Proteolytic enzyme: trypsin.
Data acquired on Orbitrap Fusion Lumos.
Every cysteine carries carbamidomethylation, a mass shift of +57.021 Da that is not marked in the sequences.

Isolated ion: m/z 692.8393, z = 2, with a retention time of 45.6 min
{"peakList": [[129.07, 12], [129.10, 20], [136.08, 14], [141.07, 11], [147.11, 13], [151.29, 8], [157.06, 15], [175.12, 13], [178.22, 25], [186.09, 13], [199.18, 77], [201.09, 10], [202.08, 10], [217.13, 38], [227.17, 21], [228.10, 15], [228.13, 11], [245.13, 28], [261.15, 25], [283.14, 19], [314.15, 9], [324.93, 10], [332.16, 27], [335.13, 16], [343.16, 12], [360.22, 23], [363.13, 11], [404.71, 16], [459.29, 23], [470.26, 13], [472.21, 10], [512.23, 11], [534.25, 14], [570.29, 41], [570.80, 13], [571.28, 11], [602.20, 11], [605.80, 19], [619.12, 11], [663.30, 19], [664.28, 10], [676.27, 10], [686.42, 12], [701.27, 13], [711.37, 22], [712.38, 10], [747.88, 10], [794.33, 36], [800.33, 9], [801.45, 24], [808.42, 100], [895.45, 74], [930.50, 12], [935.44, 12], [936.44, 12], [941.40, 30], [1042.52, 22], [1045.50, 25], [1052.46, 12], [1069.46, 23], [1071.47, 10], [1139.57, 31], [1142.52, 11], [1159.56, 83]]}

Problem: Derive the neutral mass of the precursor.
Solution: That works out to 1383.664 Da: (m/z − 1.00728) × 2.

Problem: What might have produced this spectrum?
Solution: {"SSAPFSPPSGPPEK": "secure, 99%"}

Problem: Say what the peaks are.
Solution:
  147.11 y1
  470.26 y4
  711.37 y7
  808.42 y8
  404.71 y8^2
  895.45 y9
  1042.52 y10
  1139.57 y11
  570.29 y11^2
  605.80 y12^2
  343.16 b4
  129.10 y1-H2O
  157.06 b2-H2O
  228.10 b3-H2O
  472.21 b5-H2O
  314.15 int. PFS-H2O
  332.16 int. PFS
Probably co-isolated: GGAEQFMEETER (2+, m/z 692.29): y1 175.12, b3 186.09, y4 534.25, y5 663.30, y6 794.33, y7 941.40, y8 1069.46